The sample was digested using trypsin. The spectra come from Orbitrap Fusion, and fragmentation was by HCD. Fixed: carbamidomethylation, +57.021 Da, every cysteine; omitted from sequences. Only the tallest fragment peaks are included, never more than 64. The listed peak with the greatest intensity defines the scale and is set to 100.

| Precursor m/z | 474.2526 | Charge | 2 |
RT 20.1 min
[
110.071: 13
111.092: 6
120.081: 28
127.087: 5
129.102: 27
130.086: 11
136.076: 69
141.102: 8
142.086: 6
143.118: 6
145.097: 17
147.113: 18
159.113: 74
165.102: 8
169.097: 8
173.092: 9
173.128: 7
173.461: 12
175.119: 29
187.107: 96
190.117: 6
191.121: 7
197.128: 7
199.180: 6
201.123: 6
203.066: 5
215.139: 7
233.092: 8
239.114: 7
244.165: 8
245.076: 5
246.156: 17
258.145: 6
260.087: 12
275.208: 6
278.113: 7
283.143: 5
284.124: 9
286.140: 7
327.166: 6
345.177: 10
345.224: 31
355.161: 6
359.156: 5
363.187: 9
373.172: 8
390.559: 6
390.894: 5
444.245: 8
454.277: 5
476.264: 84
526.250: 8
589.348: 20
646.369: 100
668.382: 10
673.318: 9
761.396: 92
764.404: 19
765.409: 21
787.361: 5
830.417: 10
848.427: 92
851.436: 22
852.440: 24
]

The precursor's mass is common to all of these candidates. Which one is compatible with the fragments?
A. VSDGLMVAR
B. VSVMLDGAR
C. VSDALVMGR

A, namely VSDGLMVAR. Number of matched b and y ions: 10 for A, 5 for B and 7 for C.

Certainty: near certain
Fragment ions: 159.113 is a2; 169.097 is b2-H2O; 175.119 is y1; 187.107 is b2; 203.066 is internal SD; 246.156 is y2; 260.087 is internal SDG; 284.124 is b3-H2O; 286.140 is internal DGL; 345.224 is y3; 359.156 is b4; 373.172 is internal SDGL; 476.264 is y4; 589.348 is y5; 646.369 is y6; 761.396 is y7; 830.417 is y8-H2O; 848.427 is y8